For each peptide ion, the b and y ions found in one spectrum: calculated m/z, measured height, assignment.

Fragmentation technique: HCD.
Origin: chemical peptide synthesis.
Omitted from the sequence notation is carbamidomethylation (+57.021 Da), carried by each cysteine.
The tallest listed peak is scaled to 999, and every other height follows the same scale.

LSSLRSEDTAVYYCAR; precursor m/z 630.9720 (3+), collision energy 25
  175.119 : 29 y1+
  201.123 : 59 b2+
  246.156 : 22 y2+
  285.129 : 44 y4++
  288.155 : 4 b3+
  366.660 : 214 y5++
  406.187 : 193 y3+
  416.195 : 84 y6++
  444.725 : 25 b8++
  451.713 : 11 y7++
  495.249 : 131 b9++
  502.237 : 4 y8++
  530.767 : 197 b10++
  557.341 : 12 b5+
  569.250 : 613 y4+
  580.301 : 67 b11++
  644.373 : 3 b6+
  661.833 : 22 b12++
  732.313 : 999 y5+
  743.365 : 4 b13++
  745.838 : 13 y12++
  773.415 : 22 b7+
  802.380 : 22 y13++
  831.382 : 322 y6+
  845.896 : 215 y14++
  888.442 : 63 b8+
  889.412 : 175 y15++
  902.419 : 70 y7+
  989.490 : 73 b9+
  1003.467 : 10 y8+
  1060.527 : 424 b10+
  1118.494 : 5 y9+
  1159.595 : 195 b11+
  1322.659 : 25 b12+

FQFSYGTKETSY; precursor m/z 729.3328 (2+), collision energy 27
  182.081 : 142 y1+
  269.113 : 161 y2+
  276.134 : 999 b2+
  370.161 : 16 y3+
  423.203 : 124 b3+
  510.235 : 43 b4+
  595.280 : 13 b10++
  627.298 : 137 y5+
  673.298 : 16 b5+
  728.346 : 78 y6+
  785.368 : 341 y7+
  831.367 : 13 b7+
  948.431 : 231 y8+
  959.462 : 13 b8+
  1035.463 : 356 y9+
  1088.505 : 41 b9+
  1182.531 : 667 y10+
  1189.552 : 69 b10+
  1276.584 : 34 b11+
  1310.590 : 11 y11+

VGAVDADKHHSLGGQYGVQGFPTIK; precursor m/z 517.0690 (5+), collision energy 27
  147.113 : 32 y1+
  157.097 : 65 b2+
  228.134 : 61 b3+
  229.652 : 32 y4++
  260.197 : 26 y2+
  303.186 : 13 y5++
  327.203 : 16 b4+
  361.245 : 38 y3+
  395.727 : 68 y7++
  442.230 : 17 b5+
  445.261 : 17 y8++
  448.893 : 15 b14+++
  458.297 : 287 y4+
  491.580 : 319 b15+++
  515.757 : 5 b10++
  545.934 : 33 b16+++
  555.303 : 6 y10++
  559.273 : 22 b11++
  564.941 : 98 b17+++
  605.366 : 57 y5+
  615.815 : 19 b12++
  619.332 : 5 y11++
  628.294 : 14 b7+
  644.326 : 21 b13++
  659.657 : 20 b20+++
  662.387 : 472 y6+
  672.836 : 91 b14++
  676.354 : 5 y13++
  708.680 : 3 b21+++
  736.866 : 999 b15++
  756.389 : 8 b8+
  790.446 : 352 y7+
  818.397 : 34 b16++
  846.908 : 366 b17++
  889.514 : 30 y8+
  896.442 : 23 b18++
  946.536 : 9 y9+
  960.472 : 4 b19++
  1030.506 : 5 b10+

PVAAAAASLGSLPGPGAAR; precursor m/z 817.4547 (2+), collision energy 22
  175.119 : 25 y1+
  197.128 : 39 b2+
  246.156 : 30 y2+
  268.166 : 74 b3+
  317.193 : 7 y3+
  339.203 : 114 b4+
  410.240 : 146 b5+
  471.267 : 45 y5+
  481.277 : 188 b6+
  528.289 : 34 y6+
  552.314 : 216 b7+
  625.342 : 999 y7+
  639.346 : 137 b8+
  683.875 : 4 y16++
  719.394 : 14 y17++
  738.426 : 143 y8+
  752.430 : 122 b9+
  809.452 : 116 b10+
  825.458 : 164 y9+
  882.479 : 521 y10+
  896.484 : 82 b11+
  995.563 : 126 y11+
  1009.568 : 162 b12+
  1082.595 : 215 y12+
  1106.620 : 9 b13+
  1153.632 : 141 y13+
  1163.642 : 10 b14+
  1224.670 : 116 y14+
  1295.707 : 51 y15+
  1366.744 : 26 y16+
  1388.753 : 9 b17+
  1437.781 : 27 y17+
  1459.790 : 9 b18+

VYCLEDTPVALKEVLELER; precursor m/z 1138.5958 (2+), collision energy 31
  175.119 : 115 y1+
  263.139 : 115 b2+
  304.162 : 40 y2+
  417.246 : 111 y3+
  423.170 : 511 b3+
  536.254 : 96 b4+
  546.288 : 93 y4+
  600.353 : 21 y10++
  659.372 : 110 y5+
  665.296 : 81 b5+
  698.414 : 140 y12++
  748.938 : 219 y13++
  758.441 : 107 y6+
  780.323 : 91 b6+
  806.451 : 97 y14++
  870.973 : 76 y15++
  881.371 : 142 b7+
  887.483 : 182 y7+
  927.515 : 121 y16++
  978.424 : 17 b8+
  1007.530 : 377 y17++
  1015.578 : 220 y8+
  1077.492 : 14 b9+
  1089.062 : 141 y18++
  1128.662 : 178 y9+
  1148.529 : 27 b10+
  1199.699 : 224 y10+
  1261.613 : 22 b11+
  1298.768 : 71 y11+
  1395.821 : 999 y12+
  1496.868 : 244 y13+
  1518.751 : 26 b13+
  1611.895 : 217 y14+
  1617.819 : 22 b14+
  1730.903 : 16 b15+
  1740.938 : 147 y15+
  1854.022 : 48 y16+
  1859.946 : 11 b16+

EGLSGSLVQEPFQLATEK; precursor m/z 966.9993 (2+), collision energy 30
  147.113 : 263 y1+
  187.071 : 153 b2+
  300.155 : 148 b3+
  377.203 : 151 y3+
  448.240 : 322 y4+
  531.241 : 184 b6+
  561.324 : 216 y5+
  644.325 : 103 b7+
  743.393 : 217 b8+
  745.398 : 160 y13++
  871.452 : 153 b9+
  933.504 : 999 y8+
  1000.495 : 149 b10+
  1062.547 : 389 y9+
  1190.605 : 560 y10+
  1289.674 : 654 y11+
  1402.758 : 166 y12+

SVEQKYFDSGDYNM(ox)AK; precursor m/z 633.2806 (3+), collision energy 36
  147.113 : 254 y1+
  187.108 : 999 b2+
  218.150 : 270 y2+
  316.150 : 119 b3+
  365.185 : 346 y3+
  368.187 : 161 b6++
  444.209 : 109 b4+
  479.228 : 493 y4+
  572.304 : 44 b5+
  642.292 : 640 y5+
  727.816 : 182 y12++
  735.367 : 207 b6+
  757.319 : 311 y6+
  814.340 : 482 y7+
  901.372 : 544 y8+
  997.463 : 41 b8+
  1016.399 : 454 y9+
  1163.467 : 477 y10+
  1326.531 : 301 y11+

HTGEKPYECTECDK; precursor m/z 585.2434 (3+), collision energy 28
  147.113 : 293 y1+
  239.114 : 664 b2+
  262.140 : 105 y2+
  325.666 : 94 b6++
  407.198 : 111 b7++
  422.170 : 158 y3+
  471.719 : 127 b8++
  551.735 : 110 b9++
  553.273 : 316 b5+
  601.229 : 478 y9++
  652.261 : 122 y5+
  666.780 : 199 b11++
  758.308 : 718 y12++
  804.309 : 307 b13++
  808.832 : 999 y13++
  812.291 : 226 y6+
  941.334 : 259 y7+
  1104.397 : 128 y8+
  1201.450 : 291 y9+

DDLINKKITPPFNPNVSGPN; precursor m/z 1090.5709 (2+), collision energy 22
  230.114 : 98 y2+
  287.135 : 35 y3+
  344.145 : 69 b3+
  374.167 : 115 y4+
  457.229 : 51 b4+
  473.235 : 44 y5+
  571.272 : 25 b5+
  684.331 : 494 y7+
  798.374 : 174 y8+
  805.438 : 43 y15++
  827.462 : 89 b7+
  854.457 : 93 b15++
  862.460 : 127 y16++
  903.991 : 588 b16++
  919.002 : 30 y17++
  940.546 : 259 b8+
  947.507 : 335 b17++
  975.544 : 524 y18++
  976.018 : 526 b18++
  1024.544 : 156 b19++
  1033.057 : 224 y19++
  1041.594 : 972 b9+
  1138.647 : 49 b10+
  1139.548 : 999 y11+
  1240.596 : 145 y12+
  1382.768 : 53 b12+
  1496.811 : 50 b13+

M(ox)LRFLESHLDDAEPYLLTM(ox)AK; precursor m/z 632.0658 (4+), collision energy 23
  147.113 : 32 y1+
  261.127 : 14 b2+
  290.162 : 33 y5++
  346.704 : 44 y6++
  365.185 : 16 y3+
  466.233 : 187 y4+
  476.762 : 403 y8++
  525.249 : 36 b13+++
  557.600 : 60 b14+++
  564.296 : 11 b4+
  579.317 : 372 y5+
  629.816 : 34 b10++
  649.649 : 15 b16+++
  687.330 : 55 b11++
  692.401 : 282 y6+
  722.848 : 183 b12++
  787.369 : 999 b13++
  806.423 : 18 b6+
  816.901 : 35 y14++
  835.896 : 79 b14++
  855.464 : 160 y7+
  917.427 : 277 b15++
  952.517 : 73 y8+
  973.969 : 72 b16++

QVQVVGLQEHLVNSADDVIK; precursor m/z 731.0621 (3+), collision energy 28
  147.113 : 160 y1+
  228.134 : 331 b2+
  260.197 : 113 y2+
  356.193 : 158 b3+
  359.265 : 67 y3+
  455.261 : 84 b4+
  474.292 : 68 y4+
  537.295 : 101 y10++
  554.330 : 30 b5+
  589.319 : 34 y5+
  605.825 : 62 y11++
  660.356 : 47 y6+
  670.346 : 28 y12++
  734.376 : 103 y13++
  747.388 : 52 y7+
  790.918 : 82 y14++
  819.428 : 999 y15++
  861.431 : 183 y8+
  868.963 : 804 y16++
  918.497 : 439 y17++
  960.500 : 204 y9+
  966.495 : 28 b18++
  982.526 : 371 y18++
  1032.060 : 31 y19++
  1073.584 : 121 y10+
  1210.643 : 54 y11+
  1339.685 : 36 y12+

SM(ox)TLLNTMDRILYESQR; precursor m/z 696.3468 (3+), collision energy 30
  175.119 : 36 y1+
  235.075 : 137 b2+
  336.122 : 76 b3+
  390.210 : 21 y3+
  449.206 : 13 b4+
  519.252 : 16 y4+
  532.796 : 88 y8++
  590.309 : 20 y9++
  655.830 : 47 y10++
  682.315 : 65 y5+
  706.354 : 111 y11++
  763.375 : 401 y12++
  795.400 : 47 y6+
  819.917 : 629 y13++
  876.459 : 379 y14++
  926.983 : 999 y15++